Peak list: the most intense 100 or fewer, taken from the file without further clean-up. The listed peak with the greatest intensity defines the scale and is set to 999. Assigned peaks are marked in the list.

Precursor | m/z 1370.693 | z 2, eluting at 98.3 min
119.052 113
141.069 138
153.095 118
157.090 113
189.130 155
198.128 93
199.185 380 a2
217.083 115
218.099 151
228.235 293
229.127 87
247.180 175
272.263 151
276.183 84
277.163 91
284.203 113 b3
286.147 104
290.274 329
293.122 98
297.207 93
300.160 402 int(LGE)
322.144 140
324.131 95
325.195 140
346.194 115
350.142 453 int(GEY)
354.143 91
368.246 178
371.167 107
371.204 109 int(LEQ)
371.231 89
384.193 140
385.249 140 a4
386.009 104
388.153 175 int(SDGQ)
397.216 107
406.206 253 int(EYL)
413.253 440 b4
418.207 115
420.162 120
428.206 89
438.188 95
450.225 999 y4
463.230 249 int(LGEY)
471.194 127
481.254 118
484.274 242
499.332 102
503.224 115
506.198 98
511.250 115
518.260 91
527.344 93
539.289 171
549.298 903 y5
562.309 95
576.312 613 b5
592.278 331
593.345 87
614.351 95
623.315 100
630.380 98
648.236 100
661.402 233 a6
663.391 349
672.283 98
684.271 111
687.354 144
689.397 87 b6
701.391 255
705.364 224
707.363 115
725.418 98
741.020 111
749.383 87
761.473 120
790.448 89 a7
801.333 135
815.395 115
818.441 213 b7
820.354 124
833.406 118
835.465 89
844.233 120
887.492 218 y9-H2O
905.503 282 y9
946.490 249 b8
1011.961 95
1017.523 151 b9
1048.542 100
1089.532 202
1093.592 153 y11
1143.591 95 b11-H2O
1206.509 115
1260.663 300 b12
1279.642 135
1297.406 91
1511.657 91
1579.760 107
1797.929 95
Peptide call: ILGEYLEQASGVSDGQSTGSVIVSESK
Conf.: 0.99
Close rivals: nothing close
Mods: none | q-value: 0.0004 | Observed mass: 2739.371 Da | Order not fixed by the main ion series: I1-G3, S10-V12, S13-Q16, S17-T18, G19-I22, S24-K27

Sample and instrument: Experimental condition: organism: Leptospira biflexa; strain: serovar Patoc strain Patoc 1 (Paris); fraction: gel section 9. Proteins were subjected to digestion with trypsin. For these measurements the instrument was Q Exactive.